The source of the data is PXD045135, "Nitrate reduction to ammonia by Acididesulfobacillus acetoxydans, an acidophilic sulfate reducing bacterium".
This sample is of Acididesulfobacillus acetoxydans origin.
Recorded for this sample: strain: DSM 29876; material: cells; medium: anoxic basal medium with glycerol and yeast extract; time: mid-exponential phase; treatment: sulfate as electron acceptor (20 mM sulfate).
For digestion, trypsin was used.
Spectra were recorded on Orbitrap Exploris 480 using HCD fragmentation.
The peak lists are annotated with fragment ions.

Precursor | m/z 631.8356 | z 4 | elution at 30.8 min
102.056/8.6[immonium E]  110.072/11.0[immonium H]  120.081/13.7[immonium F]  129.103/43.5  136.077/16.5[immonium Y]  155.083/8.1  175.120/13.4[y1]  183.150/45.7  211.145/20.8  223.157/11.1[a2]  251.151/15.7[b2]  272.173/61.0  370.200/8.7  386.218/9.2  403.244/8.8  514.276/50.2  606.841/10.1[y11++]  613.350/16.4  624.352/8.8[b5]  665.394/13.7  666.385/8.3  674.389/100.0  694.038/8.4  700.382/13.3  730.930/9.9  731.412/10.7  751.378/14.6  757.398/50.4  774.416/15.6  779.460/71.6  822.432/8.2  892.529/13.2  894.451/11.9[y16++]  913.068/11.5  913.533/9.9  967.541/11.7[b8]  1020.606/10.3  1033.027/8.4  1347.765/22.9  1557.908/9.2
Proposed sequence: HIPIYLTEDMVGHKLGEFAPTR [toss-up]
Neutral mass: 2523.313 Da